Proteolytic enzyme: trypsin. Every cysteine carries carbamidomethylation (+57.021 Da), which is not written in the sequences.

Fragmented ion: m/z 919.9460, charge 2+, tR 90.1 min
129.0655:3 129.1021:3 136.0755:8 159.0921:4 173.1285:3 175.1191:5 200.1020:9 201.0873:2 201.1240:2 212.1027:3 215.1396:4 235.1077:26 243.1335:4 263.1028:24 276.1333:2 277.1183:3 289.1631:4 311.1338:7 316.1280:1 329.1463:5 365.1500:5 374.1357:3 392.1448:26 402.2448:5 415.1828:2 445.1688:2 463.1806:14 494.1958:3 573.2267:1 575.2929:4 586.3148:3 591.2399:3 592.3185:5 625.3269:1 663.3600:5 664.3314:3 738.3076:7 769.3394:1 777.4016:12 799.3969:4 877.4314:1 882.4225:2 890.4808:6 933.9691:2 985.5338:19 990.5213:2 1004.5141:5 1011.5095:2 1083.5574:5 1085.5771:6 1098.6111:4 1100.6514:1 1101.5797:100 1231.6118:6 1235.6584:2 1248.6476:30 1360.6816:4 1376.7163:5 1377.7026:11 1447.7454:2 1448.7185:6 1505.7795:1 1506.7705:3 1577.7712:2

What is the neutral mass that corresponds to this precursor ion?
In daltons, 1837.877, from (m/z − 1.00728) × 2.

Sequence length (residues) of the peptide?
15 amino acid residues.

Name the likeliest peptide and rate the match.
- DFEAQFPNLNAW[Trp->Kynurenin]LNR [fairly confident, 90%]

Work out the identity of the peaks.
{"Imm-W": 159.0921, "y1": 175.1191, "internal-AQ": 200.1020, "internal-EA": 201.0873, "internal-PN": 212.1027, "a2": 235.1077, "b2": 263.1028, "internal-QF": 276.1333, "internal-FE": 277.1183, "y2": 289.1631, "internal-EAQ-H2O": 311.1338, "internal-EAQ": 329.1463, "b3-H2O": 374.1357, "b3": 392.1448, "y3": 402.2448, "b4-H2O": 445.1688, "b4": 463.1806, "b5-H2O": 573.2267, "y4-NH3": 575.2929, "b5": 591.2399, "y4": 592.3185, "y5": 663.3600, "b6": 738.3076, "y6": 777.4016, "y7": 890.4808, "y8": 1004.5141, "y9": 1101.5797, "y10-NH3": 1231.6118, "y10": 1248.6476, "y11": 1376.7163, "y12": 1447.7454}